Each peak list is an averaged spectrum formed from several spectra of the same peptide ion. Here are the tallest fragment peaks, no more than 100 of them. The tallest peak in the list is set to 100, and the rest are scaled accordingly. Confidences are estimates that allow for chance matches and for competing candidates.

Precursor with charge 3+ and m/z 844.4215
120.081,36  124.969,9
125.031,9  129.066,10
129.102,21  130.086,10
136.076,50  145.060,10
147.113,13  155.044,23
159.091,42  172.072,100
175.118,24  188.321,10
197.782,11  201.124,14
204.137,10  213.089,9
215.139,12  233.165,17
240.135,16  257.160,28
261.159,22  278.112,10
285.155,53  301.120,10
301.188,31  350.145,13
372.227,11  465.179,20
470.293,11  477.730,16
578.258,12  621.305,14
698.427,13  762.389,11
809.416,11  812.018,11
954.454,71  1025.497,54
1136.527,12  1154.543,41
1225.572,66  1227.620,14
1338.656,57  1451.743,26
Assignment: GNIFLADYWILAEAPTHC[Carbamidomethyl]LNGR - 90%
Calculated monoisotopic mass: 2530.2427 Da
Intensity explained: 72%
Cleavages seen: 9 of 21
Protein: Hydroperoxide isomerase ALOXE3 (ALOXE3, Q9BYJ1)
Protein positions: 321-342
Stretches of unproven order: G1-N2, F4-W9, P15-G21
Peak assignments: 120.081 = immonium F, 136.076 = immonium Y, 155.044 = b2-NH3, 159.091 = immonium W, 172.072 = b2, 175.118 = y1, 233.165 = int IF-CO, 257.160 = a3, 261.159 = int IF, 285.155 = b3, 350.145 = int YW, 465.179 = int DYW, 477.730 = y8++, 578.258 = int DYWI, 954.454 = y8, 1025.497 = y9, 1136.527 = y10-H2O, 1154.543 = y10, 1225.572 = y11, 1338.656 = y12, 1451.743 = y13

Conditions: The sample was sourced from Homo sapiens. The fragments were produced by HCD.